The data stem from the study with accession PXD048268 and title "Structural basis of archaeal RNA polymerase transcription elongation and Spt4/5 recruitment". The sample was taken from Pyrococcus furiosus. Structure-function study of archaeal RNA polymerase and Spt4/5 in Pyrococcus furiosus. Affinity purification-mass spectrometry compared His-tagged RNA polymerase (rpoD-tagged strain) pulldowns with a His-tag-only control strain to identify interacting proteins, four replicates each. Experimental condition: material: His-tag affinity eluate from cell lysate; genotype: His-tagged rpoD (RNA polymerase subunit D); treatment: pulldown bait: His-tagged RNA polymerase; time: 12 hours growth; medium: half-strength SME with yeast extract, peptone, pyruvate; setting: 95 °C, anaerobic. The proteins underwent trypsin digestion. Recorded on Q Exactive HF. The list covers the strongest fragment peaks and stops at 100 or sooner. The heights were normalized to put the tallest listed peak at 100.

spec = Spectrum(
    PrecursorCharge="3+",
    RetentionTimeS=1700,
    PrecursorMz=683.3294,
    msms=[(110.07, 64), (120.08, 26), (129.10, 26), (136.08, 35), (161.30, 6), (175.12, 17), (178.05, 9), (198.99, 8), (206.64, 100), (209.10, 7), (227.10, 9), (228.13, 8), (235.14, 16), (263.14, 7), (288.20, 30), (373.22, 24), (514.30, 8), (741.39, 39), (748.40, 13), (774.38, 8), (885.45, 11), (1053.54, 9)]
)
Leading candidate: VYTHAEM[Oxidation]FPAHAYPELR
Reliability: confident, 99%
Modifications: oxidation on M7 | Molecular formula: C94H134N24O26S | Calculated mass: 2046.9622 Da | Mass error: +2.0 ppm | Neutral mass: 2046.966 Da | Stretches of unproven order: V1-Y2, T3-H4, A5-F8, P9-A10, A12-Y13, P14-E15
Ion assignments: 110.07: imm H | 120.08: imm F | 136.08: imm Y | 175.12: y1 | 209.10: int. HA | 227.10: int. PE | 235.14: a2 | 263.14: b2 | 288.20: y2 | 514.30: y4 | 748.40: y6 | 774.38: y13++ | 885.45: y7 | 1053.54: y9